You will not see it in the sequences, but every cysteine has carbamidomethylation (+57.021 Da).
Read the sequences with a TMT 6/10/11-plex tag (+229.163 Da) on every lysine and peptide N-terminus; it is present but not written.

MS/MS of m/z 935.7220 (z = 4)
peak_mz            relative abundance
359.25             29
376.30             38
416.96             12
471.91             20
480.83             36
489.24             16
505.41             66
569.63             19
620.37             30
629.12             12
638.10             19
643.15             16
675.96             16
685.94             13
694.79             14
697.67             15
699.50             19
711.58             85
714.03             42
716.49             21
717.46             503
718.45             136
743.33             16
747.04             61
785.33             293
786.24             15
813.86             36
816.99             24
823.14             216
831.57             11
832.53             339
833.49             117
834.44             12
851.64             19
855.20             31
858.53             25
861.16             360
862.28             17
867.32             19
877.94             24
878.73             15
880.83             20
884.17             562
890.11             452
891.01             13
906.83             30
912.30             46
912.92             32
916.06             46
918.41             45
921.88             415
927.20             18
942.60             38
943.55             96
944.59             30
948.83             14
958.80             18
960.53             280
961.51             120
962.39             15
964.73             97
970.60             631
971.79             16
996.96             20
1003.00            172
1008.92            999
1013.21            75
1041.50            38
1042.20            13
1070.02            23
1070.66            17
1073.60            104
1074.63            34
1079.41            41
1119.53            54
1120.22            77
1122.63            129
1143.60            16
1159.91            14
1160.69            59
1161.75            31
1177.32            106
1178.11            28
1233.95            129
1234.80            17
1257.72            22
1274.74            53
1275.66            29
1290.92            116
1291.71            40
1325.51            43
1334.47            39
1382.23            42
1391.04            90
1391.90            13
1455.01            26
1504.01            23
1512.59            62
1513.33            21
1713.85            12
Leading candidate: GSDAVGAHNVFHPLTYEGGVDLNSIQDPDEK
Match probability: 0.99
Mods: only the fixed ones | Monoisotopic mass: 3738.8531 Da | Mass error: +1.5 ppm | Matched intensity: 69% | Cleavages seen: 15 of 30 | Protein match: Protein FAN (NSMAF, Q92636) | Location: 520-550 | Taxon: Homo sapiens | Neutral mass: 3738.859 Da | Order not fixed by the main ion series: G1-G6, A7-H12, P13-E17, V20-D21
Assigned peaks: 376.30 is y1 | 480.83 is y6++ | 505.41 is y2 | 620.37 is y3 | 711.58 is b12++ | 716.49 is b6 | 717.46 is y4 | 718.45 is y4 13C | 785.33 is b21+++ | 823.14 is b22+++ | 832.53 is y5 | 833.49 is y5 13C | 861.16 is b23+++ | 890.11 is b24+++ | 942.60 is y6-H2O | 943.55 is y6-NH3 | 944.59 is y6-NH3 13C | 960.53 is y6 | 961.51 is y6 13C | 970.60 is b26+++ | 1008.92 is b27+++ or y25+++ | 1013.21 is b17++ | 1041.50 is b18++ | 1070.02 is b19++ | 1073.60 is y7 | 1074.63 is y7 13C | 1122.63 is b30+++ | 1160.69 is y8 | 1161.75 is y8 13C | 1177.32 is b21++ | 1233.95 is b22++ | 1257.72 is y9-NH3 | 1274.74 is y9 | 1275.66 is y9 13C | 1290.92 is b23++ | 1334.47 is b24++ | 1391.04 is b25++ | 1455.01 is b26++

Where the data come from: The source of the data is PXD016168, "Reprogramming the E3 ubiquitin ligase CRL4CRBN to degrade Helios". Sample species: Homo sapiens. Conditions of this sample: run type: fraction series; strain: Jurkat; material: cells; health: T-cell acute lymphoblastic leukemia cell line; time: 4 hours; tmt channels: vehicle (DMSO) x3, ALV1 1 µM, ALV2 1 µM; fraction: 11. The digesting enzyme was trypsin. The mass spectrometer used was Orbitrap Fusion Lumos, with CID as the fragmentation method. Fragments were measured at unit resolution, so match them within 0.5 m/z.